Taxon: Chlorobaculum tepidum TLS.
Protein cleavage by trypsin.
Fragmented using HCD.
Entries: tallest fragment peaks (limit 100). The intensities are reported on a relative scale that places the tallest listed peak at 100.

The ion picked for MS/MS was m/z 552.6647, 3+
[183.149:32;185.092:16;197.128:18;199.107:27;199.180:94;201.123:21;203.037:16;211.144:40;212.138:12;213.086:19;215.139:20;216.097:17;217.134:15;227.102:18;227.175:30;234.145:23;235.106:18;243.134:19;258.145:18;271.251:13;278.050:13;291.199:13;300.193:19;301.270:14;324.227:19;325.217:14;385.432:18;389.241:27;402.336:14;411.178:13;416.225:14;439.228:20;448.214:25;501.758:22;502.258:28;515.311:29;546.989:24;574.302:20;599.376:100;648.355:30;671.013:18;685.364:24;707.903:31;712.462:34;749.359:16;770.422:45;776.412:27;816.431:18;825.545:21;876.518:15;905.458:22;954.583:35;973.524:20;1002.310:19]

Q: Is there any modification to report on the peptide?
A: None.

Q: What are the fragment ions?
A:
y3: 389.24
y5: 599.38
y5(2+): 300.19
y6: 712.46
y7: 825.55
y8: 954.58
y12(2+): 707.90
b5: 574.30
b7(2+): 416.23
y2-H2O: 258.15
b6-NH3: 685.36
p-NH3(3+): 546.99
internal LLP: 324.23

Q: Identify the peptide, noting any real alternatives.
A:
- KISNMKELLPILEK 99%

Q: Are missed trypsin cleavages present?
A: The number of missed sites is 2: after K1 and K6.